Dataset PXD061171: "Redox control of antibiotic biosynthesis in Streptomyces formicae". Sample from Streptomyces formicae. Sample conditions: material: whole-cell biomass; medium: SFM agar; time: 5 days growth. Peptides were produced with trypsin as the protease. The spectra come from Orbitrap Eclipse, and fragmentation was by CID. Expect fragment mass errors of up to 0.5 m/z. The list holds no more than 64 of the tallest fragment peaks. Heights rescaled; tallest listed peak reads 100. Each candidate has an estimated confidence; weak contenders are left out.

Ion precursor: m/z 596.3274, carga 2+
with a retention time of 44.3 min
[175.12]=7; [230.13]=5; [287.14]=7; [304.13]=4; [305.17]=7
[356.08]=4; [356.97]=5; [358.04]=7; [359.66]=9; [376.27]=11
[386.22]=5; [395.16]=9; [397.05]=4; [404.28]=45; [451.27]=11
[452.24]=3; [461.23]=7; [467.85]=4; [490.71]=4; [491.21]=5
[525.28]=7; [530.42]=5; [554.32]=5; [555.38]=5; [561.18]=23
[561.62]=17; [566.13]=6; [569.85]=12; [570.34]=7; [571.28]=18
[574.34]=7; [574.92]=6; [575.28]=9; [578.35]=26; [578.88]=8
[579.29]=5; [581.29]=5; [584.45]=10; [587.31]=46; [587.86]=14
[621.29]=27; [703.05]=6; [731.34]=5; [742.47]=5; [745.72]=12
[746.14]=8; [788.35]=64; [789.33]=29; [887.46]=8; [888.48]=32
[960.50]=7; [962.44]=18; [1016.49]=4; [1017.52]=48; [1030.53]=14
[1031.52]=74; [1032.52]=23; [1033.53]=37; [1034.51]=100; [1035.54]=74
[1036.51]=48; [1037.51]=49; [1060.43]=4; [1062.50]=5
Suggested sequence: (tmtpro)-VGC(cam)PAVER
ID confidence: 99%
Chemical formula: C44[13C]7H87N13[15N]2O15S
Calculated mass: 1190.6402 Da
Explained intensity: 31%
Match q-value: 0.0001
Protein match: Putative ppGpp synthetase/hydrolase (KY5_5921, A0A291QGU5)
Order not shown by the fragments: P4-V6
Matched peaks: 788.35 y7, 1017.52 b7, 587.31 precursor-H2O++, 404.28 b1, 888.48 b6, 621.29 b3, 571.28 y5, 376.27 a1, 395.16 y7++, 461.23 b2, 175.12 y1, 287.14 y2-NH3, 731.34 y6, 386.22 y3-NH3, 554.32 y5-NH3, 304.13 y2